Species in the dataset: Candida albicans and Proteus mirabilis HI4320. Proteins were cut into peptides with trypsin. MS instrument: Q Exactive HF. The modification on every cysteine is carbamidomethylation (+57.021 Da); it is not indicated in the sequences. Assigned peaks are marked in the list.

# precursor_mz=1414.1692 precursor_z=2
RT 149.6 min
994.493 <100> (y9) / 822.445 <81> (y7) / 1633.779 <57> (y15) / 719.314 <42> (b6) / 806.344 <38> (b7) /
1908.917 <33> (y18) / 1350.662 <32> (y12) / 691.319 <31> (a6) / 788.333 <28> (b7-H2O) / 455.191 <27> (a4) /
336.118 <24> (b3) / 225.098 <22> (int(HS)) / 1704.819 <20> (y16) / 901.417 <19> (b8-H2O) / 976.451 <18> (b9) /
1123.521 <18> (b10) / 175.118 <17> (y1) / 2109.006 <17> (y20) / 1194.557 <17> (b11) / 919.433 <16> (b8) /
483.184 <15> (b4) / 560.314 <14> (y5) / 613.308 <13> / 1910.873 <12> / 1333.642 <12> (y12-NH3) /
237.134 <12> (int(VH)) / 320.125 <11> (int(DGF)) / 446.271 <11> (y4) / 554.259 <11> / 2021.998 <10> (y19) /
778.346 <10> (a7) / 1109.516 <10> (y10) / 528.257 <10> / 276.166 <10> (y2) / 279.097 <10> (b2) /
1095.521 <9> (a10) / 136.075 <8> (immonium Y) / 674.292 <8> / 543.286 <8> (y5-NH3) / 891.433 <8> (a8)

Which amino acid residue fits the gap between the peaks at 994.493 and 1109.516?
Subtraction gives 115.023, which matches the residue mass of aspartate (D) (115.027).

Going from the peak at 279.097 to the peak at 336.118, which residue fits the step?
Observed 57.021, residue mass 57.021, matched to glycine (G).

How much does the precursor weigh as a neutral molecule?
Take the m/z, subtract 1.00728, multiply what remains by 2, and you get 2826.324 Da.

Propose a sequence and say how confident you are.
1. YDGFVHSIGFAPADQLDGDYVNAVTR	0.99

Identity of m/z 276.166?
mz=276.166; ion=y2; description=the last 2 residues (TR), charge 1+

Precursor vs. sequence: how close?
Theoretical m/z = 1414.1697, thus error = -0.4 ppm.

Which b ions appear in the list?
b2, b3, b4, b6, b7, b8, b9, b10 and b11.